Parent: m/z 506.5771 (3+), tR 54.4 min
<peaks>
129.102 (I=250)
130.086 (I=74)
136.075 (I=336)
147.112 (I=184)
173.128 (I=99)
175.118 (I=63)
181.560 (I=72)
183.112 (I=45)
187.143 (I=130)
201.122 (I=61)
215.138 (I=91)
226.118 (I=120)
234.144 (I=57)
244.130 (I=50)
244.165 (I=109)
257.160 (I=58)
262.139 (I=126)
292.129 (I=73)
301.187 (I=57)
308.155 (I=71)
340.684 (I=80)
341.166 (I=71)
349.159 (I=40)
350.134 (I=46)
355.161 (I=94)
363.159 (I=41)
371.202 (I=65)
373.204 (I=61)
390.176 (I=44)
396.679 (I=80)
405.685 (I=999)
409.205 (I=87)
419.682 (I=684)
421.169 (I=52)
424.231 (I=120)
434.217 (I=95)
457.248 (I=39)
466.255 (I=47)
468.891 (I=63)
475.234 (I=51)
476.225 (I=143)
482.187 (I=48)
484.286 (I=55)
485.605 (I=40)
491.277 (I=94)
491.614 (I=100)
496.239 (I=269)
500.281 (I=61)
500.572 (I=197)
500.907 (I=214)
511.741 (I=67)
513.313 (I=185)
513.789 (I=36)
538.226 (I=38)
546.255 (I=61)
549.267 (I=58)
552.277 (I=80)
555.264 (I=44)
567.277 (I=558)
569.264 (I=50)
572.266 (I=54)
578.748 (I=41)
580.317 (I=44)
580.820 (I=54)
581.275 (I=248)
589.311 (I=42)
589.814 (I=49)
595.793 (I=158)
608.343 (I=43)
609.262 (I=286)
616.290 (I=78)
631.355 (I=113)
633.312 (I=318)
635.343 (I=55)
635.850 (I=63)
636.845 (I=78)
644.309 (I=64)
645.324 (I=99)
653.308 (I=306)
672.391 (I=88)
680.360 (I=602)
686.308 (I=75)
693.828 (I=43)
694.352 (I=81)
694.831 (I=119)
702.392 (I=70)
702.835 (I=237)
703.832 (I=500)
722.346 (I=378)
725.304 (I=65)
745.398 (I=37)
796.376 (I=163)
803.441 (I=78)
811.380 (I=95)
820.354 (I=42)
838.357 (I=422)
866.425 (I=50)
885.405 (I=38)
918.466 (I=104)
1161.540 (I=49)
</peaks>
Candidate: AHEAEALYQAC(cam)VR 99%
PTMs: carbamidomethylation on C11
Elemental formula: C64H100N20O21S
Calculated monoisotopic mass: 1516.7093 Da
Precursor error: +0.1 ppm
Intensity explained: 18%
Cleavages seen: 6 of 12
Protein: GEM-interacting protein (Gmip, Q6PGG2)
Residues: 268-280
Observed mass: 1516.709 Da
Ion assignments:
immonium Y: 136.075
y1: 175.118
y2-NH3: 257.160
y6-NH3(2+): 390.176
y3: 434.217
prec-H2O(3+): 500.572
prec-H2O(3+)+i: 500.907
b5: 538.226
b6: 609.262
y5-NH3: 616.290
y5: 633.312
a7: 694.352
b7: 722.346
y6: 796.376
b8: 885.405

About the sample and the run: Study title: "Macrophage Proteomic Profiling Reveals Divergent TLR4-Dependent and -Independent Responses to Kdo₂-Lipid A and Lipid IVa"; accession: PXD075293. Source species: Mus musculus. Protease: trypsin. Which instrument and fragmentation? LTQ Orbitrap Elite and HCD.